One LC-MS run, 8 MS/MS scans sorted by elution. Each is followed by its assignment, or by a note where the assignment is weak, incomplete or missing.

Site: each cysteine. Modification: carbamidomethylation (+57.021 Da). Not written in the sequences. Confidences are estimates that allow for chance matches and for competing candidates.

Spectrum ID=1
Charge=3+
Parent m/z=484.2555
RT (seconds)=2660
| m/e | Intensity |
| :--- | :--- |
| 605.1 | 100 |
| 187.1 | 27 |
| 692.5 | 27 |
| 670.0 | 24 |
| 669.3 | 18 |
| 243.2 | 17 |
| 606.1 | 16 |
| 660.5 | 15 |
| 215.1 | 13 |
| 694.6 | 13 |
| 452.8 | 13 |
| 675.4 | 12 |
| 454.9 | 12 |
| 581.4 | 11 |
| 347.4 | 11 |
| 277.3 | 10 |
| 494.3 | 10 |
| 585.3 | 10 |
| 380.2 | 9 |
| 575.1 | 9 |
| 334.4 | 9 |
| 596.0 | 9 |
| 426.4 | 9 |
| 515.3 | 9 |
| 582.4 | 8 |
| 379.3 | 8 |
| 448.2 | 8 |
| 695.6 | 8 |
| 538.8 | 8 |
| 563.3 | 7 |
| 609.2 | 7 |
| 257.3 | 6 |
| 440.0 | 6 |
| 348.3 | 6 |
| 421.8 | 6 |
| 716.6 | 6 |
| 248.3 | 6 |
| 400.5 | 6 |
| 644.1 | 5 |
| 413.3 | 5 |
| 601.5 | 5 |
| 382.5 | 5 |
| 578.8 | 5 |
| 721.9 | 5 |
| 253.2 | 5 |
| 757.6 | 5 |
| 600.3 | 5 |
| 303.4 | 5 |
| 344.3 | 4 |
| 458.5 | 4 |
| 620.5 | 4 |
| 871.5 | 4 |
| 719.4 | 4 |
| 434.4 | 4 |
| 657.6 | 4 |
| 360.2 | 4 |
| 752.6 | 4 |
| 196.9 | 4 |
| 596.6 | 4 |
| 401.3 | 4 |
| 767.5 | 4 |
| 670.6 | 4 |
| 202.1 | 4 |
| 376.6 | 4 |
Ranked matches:
1) LENREDLSFLSK [99%]
Modifications: none
Molecular formula: C63H103N17O22
Theoretical neutral mass: 1449.7464 Da
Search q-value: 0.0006
Residues whose order the peaks leave open: N3-D6, L10-K12
Annotation:
215.1	a2
243.2	b2
347.4	y3
379.3	b6^2
494.3	y4
563.3	y5-18
581.4	y5
596.0	y10-18^2
605.1	y10^2
660.5	y11-18^2
669.3	y11^2
694.6	y6
695.6	y6+i

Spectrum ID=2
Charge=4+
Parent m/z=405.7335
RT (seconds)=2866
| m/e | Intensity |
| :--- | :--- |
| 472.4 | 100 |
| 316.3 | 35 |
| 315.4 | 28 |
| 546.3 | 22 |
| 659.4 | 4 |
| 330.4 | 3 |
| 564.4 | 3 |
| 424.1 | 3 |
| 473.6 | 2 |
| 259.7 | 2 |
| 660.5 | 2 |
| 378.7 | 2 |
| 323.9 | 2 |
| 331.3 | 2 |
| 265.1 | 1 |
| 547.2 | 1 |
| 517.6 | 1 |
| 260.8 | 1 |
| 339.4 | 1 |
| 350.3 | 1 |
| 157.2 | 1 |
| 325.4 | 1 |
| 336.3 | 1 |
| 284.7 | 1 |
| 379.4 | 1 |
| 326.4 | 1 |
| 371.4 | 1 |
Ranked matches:
1) ELHLAIPAEITREK [90%]
Modifications: none
Molecular formula: C72H122N20O22
Theoretical neutral mass: 1618.9043 Da
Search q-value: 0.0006
Residues whose order the peaks leave open: E1-I6, A8-K14
Annotation:
315.4	y8^3
424.1	y7^2
472.4	y8^2
546.3	b5-18
547.2	b5-18+i
659.4	b6-18
660.5	b6-18+i

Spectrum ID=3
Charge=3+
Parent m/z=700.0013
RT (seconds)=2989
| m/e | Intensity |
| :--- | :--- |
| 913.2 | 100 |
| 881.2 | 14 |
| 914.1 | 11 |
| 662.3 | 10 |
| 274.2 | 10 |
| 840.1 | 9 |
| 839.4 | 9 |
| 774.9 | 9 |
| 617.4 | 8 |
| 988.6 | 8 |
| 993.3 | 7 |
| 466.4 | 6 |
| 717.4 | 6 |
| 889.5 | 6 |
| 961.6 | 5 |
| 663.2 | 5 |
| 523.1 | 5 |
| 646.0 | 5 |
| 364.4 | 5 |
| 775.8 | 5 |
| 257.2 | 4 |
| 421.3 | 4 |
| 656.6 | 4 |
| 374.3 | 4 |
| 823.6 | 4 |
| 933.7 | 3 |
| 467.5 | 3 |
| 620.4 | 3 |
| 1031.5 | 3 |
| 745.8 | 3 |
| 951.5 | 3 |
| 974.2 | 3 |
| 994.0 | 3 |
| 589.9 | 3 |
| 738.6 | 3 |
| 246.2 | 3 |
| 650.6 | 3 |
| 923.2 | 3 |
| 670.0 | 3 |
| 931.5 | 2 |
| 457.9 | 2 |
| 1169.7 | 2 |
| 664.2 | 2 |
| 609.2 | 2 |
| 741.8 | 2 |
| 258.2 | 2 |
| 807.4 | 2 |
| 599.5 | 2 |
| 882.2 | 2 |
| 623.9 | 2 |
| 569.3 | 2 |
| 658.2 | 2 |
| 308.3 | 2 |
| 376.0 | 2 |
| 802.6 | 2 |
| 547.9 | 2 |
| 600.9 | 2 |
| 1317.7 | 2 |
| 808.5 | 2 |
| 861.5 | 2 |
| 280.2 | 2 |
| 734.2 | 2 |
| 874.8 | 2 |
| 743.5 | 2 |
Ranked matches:
1) ICFEDEM[Oxidation]LIGEKTGNVAR [99%]
Modifications: oxidation on M7
Molecular formula: C88H144N24O31S2
Theoretical neutral mass: 2096.9871 Da
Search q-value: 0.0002
Residues whose order the peaks leave open: E6-I9, G10-K12, T13-R18
Annotation:
274.2	b2
421.3	b3
466.4	y9^2
617.4	y6
662.3	y17^3
717.4	y13^2
774.9	y14^2
839.4	y15^2
913.2	y16^2
931.5	y9

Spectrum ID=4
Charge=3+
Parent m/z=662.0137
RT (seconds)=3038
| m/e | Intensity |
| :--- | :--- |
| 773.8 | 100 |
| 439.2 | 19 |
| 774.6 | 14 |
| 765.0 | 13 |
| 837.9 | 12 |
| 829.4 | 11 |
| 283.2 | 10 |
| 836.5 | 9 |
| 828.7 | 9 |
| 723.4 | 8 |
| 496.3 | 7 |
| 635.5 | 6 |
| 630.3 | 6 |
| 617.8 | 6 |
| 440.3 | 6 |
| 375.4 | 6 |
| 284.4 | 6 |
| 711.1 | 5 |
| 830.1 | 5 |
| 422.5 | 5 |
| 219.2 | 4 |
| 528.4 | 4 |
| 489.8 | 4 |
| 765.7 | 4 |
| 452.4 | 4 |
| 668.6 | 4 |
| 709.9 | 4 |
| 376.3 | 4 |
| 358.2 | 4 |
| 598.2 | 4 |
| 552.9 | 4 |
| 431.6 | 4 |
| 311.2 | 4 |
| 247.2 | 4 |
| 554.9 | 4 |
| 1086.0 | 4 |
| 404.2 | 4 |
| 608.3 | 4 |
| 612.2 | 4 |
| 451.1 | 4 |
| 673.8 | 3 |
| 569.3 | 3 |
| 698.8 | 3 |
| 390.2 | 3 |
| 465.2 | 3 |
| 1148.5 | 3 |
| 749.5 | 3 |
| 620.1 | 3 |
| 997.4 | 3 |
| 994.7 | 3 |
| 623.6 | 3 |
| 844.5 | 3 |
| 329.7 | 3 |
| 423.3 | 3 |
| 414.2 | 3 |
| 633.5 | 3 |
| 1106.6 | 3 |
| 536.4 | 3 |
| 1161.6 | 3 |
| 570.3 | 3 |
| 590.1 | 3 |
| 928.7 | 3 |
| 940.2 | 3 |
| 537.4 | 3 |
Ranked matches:
1) M[Oxidation]YQPLTEDEIGLFKRK [99%]
Modifications: oxidation on M1
Molecular formula: C89H142N22O27S
Theoretical neutral mass: 1983.0135 Da
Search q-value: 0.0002
Residues whose order the peaks leave open: M1-Y2, E7-K16
Annotation:
283.2	a2
311.2	b2
439.2	b3
440.3	b3+i
536.4	b4
617.8	y10^2
668.6	y11^2
773.8	y13^2
828.7	y14-18^2
837.9	y14^2

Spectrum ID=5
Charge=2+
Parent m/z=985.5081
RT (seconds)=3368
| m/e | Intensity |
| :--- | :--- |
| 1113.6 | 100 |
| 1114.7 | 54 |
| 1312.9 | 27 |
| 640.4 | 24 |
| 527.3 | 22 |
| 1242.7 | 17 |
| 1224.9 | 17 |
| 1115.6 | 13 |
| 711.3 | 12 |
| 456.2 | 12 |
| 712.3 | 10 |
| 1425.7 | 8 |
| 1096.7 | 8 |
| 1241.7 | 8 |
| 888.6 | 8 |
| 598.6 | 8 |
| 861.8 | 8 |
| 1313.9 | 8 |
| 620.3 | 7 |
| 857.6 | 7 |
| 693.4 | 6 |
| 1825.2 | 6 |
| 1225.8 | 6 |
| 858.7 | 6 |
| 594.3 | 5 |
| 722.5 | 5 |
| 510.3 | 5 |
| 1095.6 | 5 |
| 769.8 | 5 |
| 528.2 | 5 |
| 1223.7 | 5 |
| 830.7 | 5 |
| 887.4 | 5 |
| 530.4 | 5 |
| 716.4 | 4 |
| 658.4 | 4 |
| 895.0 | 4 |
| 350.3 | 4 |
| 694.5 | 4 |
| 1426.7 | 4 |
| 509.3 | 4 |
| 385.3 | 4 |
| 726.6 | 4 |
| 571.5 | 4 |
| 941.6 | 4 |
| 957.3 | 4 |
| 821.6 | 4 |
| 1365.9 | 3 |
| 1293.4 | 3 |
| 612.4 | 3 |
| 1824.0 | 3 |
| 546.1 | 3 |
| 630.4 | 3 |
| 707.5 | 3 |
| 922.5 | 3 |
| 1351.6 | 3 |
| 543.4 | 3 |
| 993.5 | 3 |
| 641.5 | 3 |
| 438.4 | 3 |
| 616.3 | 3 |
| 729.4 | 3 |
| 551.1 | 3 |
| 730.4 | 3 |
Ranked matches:
1) SVSEAALAQPEGPLGTDSLK [90%]
Modifications: none
Molecular formula: C84H140N22O32
Theoretical neutral mass: 1969.0004 Da
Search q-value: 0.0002
Residues whose order the peaks leave open: S1-A6, P10-E11, G12-L14, G15-L19
Annotation:
385.3	b4-18
456.2	b5-18
527.3	b6-18
528.2	b6-18+i
620.3	y6
630.4	a7
640.4	b7-18
641.5	b7-18+i
658.4	b7
711.3	b8-18
716.4	y7-17
729.4	b8
887.4	y9
1095.6	y11-18
1113.6	y11
1114.7	y11+i
1223.7	y12-18
1241.7	y12
1312.9	y13
1313.9	y13+i
1425.7	y14
1426.7	y14+i
1824.0	b19

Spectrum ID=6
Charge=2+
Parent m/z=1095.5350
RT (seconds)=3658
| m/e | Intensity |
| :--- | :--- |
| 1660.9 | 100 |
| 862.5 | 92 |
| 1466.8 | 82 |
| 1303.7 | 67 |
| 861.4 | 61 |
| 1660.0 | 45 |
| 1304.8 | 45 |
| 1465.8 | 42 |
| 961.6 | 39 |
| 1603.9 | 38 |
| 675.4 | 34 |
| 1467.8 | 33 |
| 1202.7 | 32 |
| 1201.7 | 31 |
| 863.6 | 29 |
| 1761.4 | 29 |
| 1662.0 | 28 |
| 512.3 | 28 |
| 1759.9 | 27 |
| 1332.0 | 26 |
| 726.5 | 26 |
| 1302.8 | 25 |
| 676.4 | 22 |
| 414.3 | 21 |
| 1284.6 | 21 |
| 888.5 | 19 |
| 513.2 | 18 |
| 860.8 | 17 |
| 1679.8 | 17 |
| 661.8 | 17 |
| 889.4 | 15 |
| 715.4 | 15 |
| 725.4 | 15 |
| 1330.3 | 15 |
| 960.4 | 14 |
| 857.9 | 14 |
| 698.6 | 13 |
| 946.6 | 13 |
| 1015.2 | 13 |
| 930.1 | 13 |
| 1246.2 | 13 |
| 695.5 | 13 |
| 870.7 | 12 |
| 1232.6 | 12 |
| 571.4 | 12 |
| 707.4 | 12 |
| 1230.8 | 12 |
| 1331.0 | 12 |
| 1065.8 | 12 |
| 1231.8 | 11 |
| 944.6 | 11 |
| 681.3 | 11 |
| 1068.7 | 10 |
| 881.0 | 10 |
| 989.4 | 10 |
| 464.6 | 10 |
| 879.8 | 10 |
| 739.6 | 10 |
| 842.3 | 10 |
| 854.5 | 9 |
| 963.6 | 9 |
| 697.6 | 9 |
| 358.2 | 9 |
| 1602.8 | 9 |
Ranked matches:
1) SSSAVVGHYTQLVWYSSYR [99%]
Modifications: none
Molecular formula: C100H144N26O30
Theoretical neutral mass: 2189.0542 Da
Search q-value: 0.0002
Residues whose order the peaks leave open: S1-V6, Q11-V13, S16-R19
Annotation:
414.3	b5-18
512.3	y4
571.4	b7-17
675.4	y5
707.4	b8-18
725.4	b8
861.4	y6
888.5	b9
1201.7	y9
1302.8	y10
1465.8	y11
1602.8	y12
1660.0	y13
1660.9	b15-18
1662.0	b15-18+i

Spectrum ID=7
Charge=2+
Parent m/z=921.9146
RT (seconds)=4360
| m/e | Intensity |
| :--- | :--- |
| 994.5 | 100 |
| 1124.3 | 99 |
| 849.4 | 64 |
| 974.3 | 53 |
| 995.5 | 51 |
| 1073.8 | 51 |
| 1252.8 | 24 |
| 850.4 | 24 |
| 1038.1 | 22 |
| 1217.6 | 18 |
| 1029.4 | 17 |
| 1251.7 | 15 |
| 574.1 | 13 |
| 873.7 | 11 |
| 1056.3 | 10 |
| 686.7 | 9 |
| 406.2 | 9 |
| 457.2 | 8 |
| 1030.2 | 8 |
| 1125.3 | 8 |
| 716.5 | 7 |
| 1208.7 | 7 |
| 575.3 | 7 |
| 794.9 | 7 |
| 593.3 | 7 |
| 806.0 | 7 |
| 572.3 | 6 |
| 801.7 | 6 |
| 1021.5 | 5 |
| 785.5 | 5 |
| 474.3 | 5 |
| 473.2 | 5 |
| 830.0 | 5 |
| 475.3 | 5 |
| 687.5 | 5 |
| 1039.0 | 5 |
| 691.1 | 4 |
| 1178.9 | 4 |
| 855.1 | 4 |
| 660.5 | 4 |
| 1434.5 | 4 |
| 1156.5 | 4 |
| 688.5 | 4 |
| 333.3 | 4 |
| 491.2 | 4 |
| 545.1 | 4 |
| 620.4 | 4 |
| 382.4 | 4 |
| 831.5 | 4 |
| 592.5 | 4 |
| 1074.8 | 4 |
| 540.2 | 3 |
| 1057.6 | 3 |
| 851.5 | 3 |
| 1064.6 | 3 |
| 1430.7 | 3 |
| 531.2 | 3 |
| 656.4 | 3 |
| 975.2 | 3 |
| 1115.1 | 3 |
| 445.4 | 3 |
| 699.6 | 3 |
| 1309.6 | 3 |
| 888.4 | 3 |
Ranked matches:
1) [Acetyl]-M[Oxidation]DTSVQEPPLDYSFR [90%]
Modifications: acetylation on the N-terminus and oxidation on M1
Molecular formula: C80H119N19O29S
Theoretical neutral mass: 1841.8142 Da
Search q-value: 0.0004
Residues whose order the peaks leave open: M1-T3, S4-V5, Q6-E7, P8-L10, S13-R15
Annotation:
406.2	b3
572.3	y4
574.1	b5-18
592.5	b5
687.5	y5
831.5	b7-18
849.4	b7
850.4	b7+i
994.5	y8
995.5	y8+i
1156.5	b10
1251.7	y10
1434.5	b12

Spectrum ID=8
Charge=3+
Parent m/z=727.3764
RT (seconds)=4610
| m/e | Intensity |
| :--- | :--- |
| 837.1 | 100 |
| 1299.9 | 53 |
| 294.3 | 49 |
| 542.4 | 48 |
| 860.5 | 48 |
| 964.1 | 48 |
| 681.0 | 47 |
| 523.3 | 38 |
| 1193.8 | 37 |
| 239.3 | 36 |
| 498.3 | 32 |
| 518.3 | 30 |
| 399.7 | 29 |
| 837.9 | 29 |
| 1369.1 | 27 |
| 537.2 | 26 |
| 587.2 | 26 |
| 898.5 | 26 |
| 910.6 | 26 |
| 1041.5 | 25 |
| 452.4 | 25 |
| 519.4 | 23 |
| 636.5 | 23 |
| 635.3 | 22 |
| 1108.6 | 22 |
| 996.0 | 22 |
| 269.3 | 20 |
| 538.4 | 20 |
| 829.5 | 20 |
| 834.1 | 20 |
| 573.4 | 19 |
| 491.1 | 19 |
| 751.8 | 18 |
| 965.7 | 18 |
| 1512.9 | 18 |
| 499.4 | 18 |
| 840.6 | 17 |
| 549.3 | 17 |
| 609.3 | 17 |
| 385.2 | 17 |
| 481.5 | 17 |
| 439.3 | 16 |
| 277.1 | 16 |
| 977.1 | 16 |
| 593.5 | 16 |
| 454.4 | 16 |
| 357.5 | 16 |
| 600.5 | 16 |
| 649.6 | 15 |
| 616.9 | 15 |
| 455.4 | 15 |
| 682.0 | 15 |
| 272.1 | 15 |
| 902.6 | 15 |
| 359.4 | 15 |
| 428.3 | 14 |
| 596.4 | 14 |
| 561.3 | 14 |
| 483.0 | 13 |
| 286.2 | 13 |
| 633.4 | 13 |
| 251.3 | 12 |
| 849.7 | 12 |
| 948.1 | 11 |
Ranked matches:
1) VQLCATRNEISELKESFR [60%]
Annotation:
498.3	y8^2
537.2	y13^3 or b9^2
593.5	b10^2
829.5	b7
840.6	y14^2
977.1	y16^2
1041.5	y17^2
1108.6	y9

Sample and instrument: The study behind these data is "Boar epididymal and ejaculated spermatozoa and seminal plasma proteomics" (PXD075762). Source species: Sus scrofa domesticus. Conditions of this sample: strain: Pietrain; material: epididymal spermatozoa; health: mature fertile; fraction: gel band 15; extract: SDS extraction, SDS-PAGE in-gel tryptic digest. Digestion enzyme: trypsin. MS instrument: LTQ Orbitrap Velos | fragmentation: CID. Fragment m/z values are accurate only to about 0.5.